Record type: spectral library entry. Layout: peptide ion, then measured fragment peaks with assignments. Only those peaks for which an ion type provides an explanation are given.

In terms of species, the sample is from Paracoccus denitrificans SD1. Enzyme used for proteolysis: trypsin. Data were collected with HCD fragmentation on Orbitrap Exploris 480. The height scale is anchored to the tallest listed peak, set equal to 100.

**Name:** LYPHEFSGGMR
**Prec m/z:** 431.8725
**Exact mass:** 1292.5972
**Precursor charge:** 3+
mass/charge  relative abundance  annotation
102.055  4.1  imm E
104.053  2.5  imm M
110.072  25.4  imm H
120.081  11.4  imm F
136.076  100.0  imm Y
158.092  3.4  y1-NH3
175.119  13.1  y1
207.125  10.2  int PH-CO
235.119  50.4  int PH
239.113  4.4  int HE-CO
249.159  63.8  a2
267.108  11.7  int HE
277.155  6.9  b2
364.161  7.6  int PHE
420.203  8.4  y4
451.701  2.8  y8-H2O^2+
460.705  66.0  y8^2+
500.226  4.7  y9-H2O^2+
507.235  15.1  y5
509.232  36.9  y9^2+
654.302  31.6  y6
765.329  3.0  y7-H2O
783.344  51.2  y7
920.403  9.3  y8
Confidence: near certain